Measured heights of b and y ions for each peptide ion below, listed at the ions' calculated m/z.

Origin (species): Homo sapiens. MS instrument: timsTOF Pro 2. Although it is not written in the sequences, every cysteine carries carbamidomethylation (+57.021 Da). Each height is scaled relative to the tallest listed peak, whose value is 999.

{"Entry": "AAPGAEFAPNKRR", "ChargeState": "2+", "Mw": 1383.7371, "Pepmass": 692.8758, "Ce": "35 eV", "mzs": [644.304,670.411,715.341,741.448,1017.559,1088.596,1145.617,1242.670], "intensities": [604,511,627,720,279,999,256,256], "label": ["b(7)","y(5)","b(8)","y(6)","y(8)","y(9)","y(10)","y(11)"]}

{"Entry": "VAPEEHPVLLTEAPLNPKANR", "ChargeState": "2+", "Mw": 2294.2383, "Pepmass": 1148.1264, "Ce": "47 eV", "mzs": [360.199,526.251,585.347,663.310,980.564,1323.738], "intensities": [918,204,999,877,449,428], "label": ["y(3)","b(5)","y(5)","b(6)","y(9)","y(12)"]}

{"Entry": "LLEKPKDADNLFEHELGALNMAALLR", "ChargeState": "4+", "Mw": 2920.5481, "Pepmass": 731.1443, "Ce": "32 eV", "mzs": [288.203,337.705,394.726,401.287,451.268,472.324,505.779,543.361,562.801,674.402,704.890,757.398,788.445,824.488,825.928,842.946,890.449,901.529,946.991,972.566,975.502,1011.021,1029.587,1067.563,1124.584,1124.595], "intensities": [336,243,103,420,271,999,233,700,93,486,495,112,840,252,112,299,215,93,261,112,215,616,458,663,738,93], "label": ["y(2)","y(6)++","y(7)++","y(3)","y(8)++","y(4)","b(9)++","y(5)","b(10)++","y(6)","y(13)++","b(13)++","y(7)","b(7)","b(14)++","y(15)++","b(15)++","y(8)","b(16)++","y(9)","b(17)++","b(18)++","y(10)","b(19)++","b(20)++","b(10)"]}

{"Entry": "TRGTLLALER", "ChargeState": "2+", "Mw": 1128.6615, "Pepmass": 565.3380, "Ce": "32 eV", "mzs": [258.156,304.162,488.283,529.309,601.367,642.393,713.430,714.451,815.499,826.515,872.520,955.557], "intensities": [530,284,358,271,370,999,542,296,123,136,579,382], "label": ["b(2)","y(2)","y(4)","b(5)","y(5)","b(6)","b(7)","y(6)","y(7)","b(8)","y(8)","b(9)"]}

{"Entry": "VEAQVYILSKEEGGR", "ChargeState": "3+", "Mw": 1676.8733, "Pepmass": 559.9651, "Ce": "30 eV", "mzs": [338.175,381.691,418.204,428.214,438.233,494.775,527.282,547.247,576.306,625.841,630.845,675.342,689.870,725.388,762.374,789.910,875.458,988.542,1151.605,1250.674], "intensities": [599,573,853,440,759,866,146,893,519,773,493,533,133,999,573,559,773,573,466,586], "label": ["y(6)++","y(7)++","y(4)","b(4)","y(8)++","y(9)++","b(5)","y(5)","y(10)++","y(11)++","b(11)++","y(6)","y(12)++","y(13)++","y(7)","y(14)++","y(8)","y(9)","y(10)","y(11)"]}

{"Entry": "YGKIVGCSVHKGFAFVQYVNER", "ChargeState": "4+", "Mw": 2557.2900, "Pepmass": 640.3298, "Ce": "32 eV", "mzs": [418.204,462.271,517.273,527.769,561.340,636.822,680.336,752.890,808.395,826.424,847.444,865.424,875.958,907.463,964.492,1192.596], "intensities": [589,679,615,999,525,679,640,563,282,781,128,295,166,320,282,333], "label": ["y(3)","b(4)","y(4)","y(8)++","b(5)","y(10)++","y(5)","b(14)++","y(6)","b(15)++","y(14)++","b(8)","b(16)++","y(7)","b(9)","b(21)++"]}

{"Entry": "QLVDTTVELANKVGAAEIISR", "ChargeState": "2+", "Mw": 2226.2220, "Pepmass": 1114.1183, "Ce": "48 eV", "mzs": [262.151,375.235,456.245,488.319,688.399,816.457,915.526,1157.664,1228.701,1341.785], "intensities": [749,211,211,577,230,999,749,192,653,577], "label": ["y(2)","y(3)","b(4)","y(4)","y(6)","y(8)","y(9)","y(11)","y(12)","y(13)"]}

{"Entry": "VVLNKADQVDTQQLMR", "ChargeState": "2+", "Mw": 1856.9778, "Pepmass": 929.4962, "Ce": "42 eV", "mzs": [306.159,419.243,426.271,547.302,554.366,625.403,740.430,776.408,891.435,967.557,990.504,1082.584,1118.562,1233.589,1304.626], "intensities": [190,840,809,174,999,396,365,159,587,365,856,159,412,396,365], "label": ["y(2)","y(3)","b(4)","y(4)","b(5)","b(6)","b(7)","y(6)","y(7)","b(9)","y(8)","b(10)","y(9)","y(10)","y(11)"]}

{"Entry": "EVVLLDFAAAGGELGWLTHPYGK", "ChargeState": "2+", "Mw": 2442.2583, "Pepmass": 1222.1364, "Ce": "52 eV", "mzs": [328.187,367.198,441.271,464.250,601.309,669.382,702.357,815.441,816.450,887.487,958.524,1001.520,1029.562,1058.542,1143.604,1171.626,1385.731,1414.711,1442.753,1485.749,1556.786,1627.823,1628.832], "intensities": [128,999,615,307,474,359,423,307,307,333,128,640,307,563,410,141,128,359,282,615,128,154,269], "label": ["b(3)","y(3)","b(4)","y(4)","y(5)","b(6)","y(6)","y(7)","b(7)","b(8)","b(9)","y(8)","b(10)","y(9)","b(12)","y(10)","b(14)","y(13)","b(15)","y(14)","y(15)","y(16)","b(16)"]}

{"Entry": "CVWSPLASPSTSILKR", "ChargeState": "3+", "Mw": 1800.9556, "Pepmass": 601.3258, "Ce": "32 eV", "mzs": [260.106,303.214,416.298,446.186,494.793,529.382,533.218,616.414,635.380,717.462,804.494,901.547,988.579,1059.616,1269.753], "intensities": [999,388,328,149,328,194,686,313,149,164,611,388,164,164,164], "label": ["b(2)","y(2)","y(3)","b(3)","y(9)++","y(4)","b(4)","y(5)","y(12)++","y(6)","y(7)","y(8)","y(9)","y(10)","y(12)"]}

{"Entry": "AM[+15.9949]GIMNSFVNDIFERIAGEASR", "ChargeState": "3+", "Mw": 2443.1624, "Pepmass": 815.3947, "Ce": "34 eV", "mzs": [276.101,624.838,739.373,862.442,905.958,962.979,1028.500,1085.042,1113.552], "intensities": [245,122,112,377,999,347,449,112,816], "label": ["b(3)","y(11)++","y(13)++","y(15)++","y(16)++","y(17)++","y(18)++","y(19)++","y(20)++"]}

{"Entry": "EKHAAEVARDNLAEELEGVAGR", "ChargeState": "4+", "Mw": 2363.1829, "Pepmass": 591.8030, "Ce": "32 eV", "mzs": [232.140,258.145,303.178,383.198,402.246,459.267,466.241,588.310,611.302,666.321,667.844,701.394,703.363,767.884,830.437,959.479,985.500,1030.516,1107.554,1405.718,1534.761], "intensities": [270,517,264,311,188,999,200,300,229,165,217,241,464,347,182,388,376,159,276,118,59], "label": ["y(2)","b(2)","y(3)","b(7)++","y(4)","y(5)","b(4)","y(6)","b(11)++","b(6)","b(12)++","y(7)","b(13)++","b(14)++","y(8)","y(9)","y(19)++","y(10)","b(10)","b(13)","b(14)"]}

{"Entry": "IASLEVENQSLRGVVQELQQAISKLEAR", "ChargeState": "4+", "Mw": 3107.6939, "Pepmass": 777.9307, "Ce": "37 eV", "mzs": [246.156,272.160,375.199,385.245,408.751,444.269,488.283,508.298,514.287,572.328,613.356,616.378,628.870,670.862,693.391,703.410,748.907,757.420,806.954,816.494,856.489,887.531,983.534,984.500,1015.589,1071.532,1111.592,1143.648,1184.159,1248.680,1256.732,1340.717,1612.902], "intensities": [490,596,96,115,672,403,509,480,211,221,96,192,500,567,317,893,999,202,375,624,797,596,221,221,605,96,298,461,106,211,307,596,346], "label": ["y(2)","b(3)","y(3)","b(4)","y(7)++","y(8)++","y(4)","y(9)++","b(5)","y(10)++","b(6)","y(5)","y(11)++","b(12)++","y(12)++","y(6)","b(14)++","y(13)++","y(14)++","y(7)","y(15)++","y(8)","b(18)++","b(9)","y(9)","b(10)","b(20)++","y(10)","y(21)++","y(22)++","y(11)","b(12)","y(14)"]}

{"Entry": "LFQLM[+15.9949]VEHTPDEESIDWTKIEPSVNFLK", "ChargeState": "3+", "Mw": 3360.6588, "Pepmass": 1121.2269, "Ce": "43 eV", "mzs": [502.302,521.308,731.409,804.461,845.464,888.980,1046.588,1115.555,1124.063,1174.586,1279.610], "intensities": [839,446,500,446,820,214,981,660,892,945,999], "label": ["b(4)","y(4)","y(12)++","y(7)","y(14)++","y(15)++","y(9)","b(9)","y(19)++","y(20)++","b(21)++"]}